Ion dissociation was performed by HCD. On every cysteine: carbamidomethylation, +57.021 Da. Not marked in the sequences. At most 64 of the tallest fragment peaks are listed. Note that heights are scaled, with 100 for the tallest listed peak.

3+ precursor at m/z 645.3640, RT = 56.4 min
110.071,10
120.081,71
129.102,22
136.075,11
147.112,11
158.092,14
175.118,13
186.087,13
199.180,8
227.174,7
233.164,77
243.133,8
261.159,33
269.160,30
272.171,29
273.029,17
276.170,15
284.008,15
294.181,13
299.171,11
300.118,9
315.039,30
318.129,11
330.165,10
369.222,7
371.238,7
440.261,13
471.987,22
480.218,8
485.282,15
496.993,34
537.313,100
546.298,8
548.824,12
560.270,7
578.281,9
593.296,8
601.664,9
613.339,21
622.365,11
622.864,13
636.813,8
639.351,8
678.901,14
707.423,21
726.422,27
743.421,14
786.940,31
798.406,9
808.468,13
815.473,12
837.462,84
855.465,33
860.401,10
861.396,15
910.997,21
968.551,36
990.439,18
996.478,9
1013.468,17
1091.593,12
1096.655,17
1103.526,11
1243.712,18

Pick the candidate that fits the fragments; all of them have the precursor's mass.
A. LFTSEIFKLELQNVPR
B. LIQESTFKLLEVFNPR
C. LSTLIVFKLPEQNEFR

A, that is, LFTSEIFKLELQNVPR.

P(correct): 99%
Ion assignments: 120.081: imm F, 158.092: y1-NH3, 175.118: y1, 233.164: a2, 243.133: int EI, 261.159: b2, 272.171: y2, 276.170: int FK, 300.118: int TSE-H2O, 318.129: int TSE, 330.165: int SEI, 371.238: y3, 485.282: y4, 548.824: y9²⁺, 560.270: b5-H2O, 578.281: b5, 613.339: y5, 622.365: y10²⁺, 622.864: y10²⁺ isotope, 639.351: p-H2O³⁺, 678.901: y11²⁺, 726.422: y6, 743.421: y12²⁺, 786.940: y13²⁺, 837.462: y14²⁺, 855.465: y7, 910.997: y15²⁺, 968.551: y8, 1096.655: y9, 1243.712: y10